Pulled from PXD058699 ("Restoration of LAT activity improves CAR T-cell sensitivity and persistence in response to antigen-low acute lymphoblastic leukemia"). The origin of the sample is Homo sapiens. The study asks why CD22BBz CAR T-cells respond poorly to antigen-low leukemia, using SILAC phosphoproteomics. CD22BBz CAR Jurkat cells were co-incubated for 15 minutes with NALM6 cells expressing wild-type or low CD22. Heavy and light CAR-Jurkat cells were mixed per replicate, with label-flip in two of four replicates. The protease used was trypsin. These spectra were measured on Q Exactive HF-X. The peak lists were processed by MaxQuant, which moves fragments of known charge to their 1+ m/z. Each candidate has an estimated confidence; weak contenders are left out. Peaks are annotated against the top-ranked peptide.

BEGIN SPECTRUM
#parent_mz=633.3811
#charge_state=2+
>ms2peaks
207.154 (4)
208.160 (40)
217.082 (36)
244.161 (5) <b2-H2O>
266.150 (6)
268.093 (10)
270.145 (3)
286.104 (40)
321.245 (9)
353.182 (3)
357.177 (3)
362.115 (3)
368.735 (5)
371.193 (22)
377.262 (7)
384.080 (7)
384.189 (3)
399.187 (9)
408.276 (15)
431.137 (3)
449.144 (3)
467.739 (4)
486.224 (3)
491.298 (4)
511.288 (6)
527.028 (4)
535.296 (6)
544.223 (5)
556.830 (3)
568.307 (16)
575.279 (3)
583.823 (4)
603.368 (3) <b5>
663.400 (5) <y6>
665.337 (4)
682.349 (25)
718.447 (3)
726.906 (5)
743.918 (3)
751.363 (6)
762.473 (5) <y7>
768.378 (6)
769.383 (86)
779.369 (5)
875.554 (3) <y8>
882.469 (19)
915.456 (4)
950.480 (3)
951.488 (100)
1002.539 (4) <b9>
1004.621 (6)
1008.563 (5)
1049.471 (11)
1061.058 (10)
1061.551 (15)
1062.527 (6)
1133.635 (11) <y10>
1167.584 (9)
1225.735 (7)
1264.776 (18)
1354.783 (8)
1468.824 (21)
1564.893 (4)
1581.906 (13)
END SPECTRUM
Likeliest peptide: K[Label:2H(4)]EELVAEQALK[Label:2H(4)] [very low, 25%] / K[Label:2H(4)]EELVAEQAIK[Label:2H(4)] [very low, 25%]
These differ only by I and L, which have the same mass.
Neutral mass: 1264.748 Da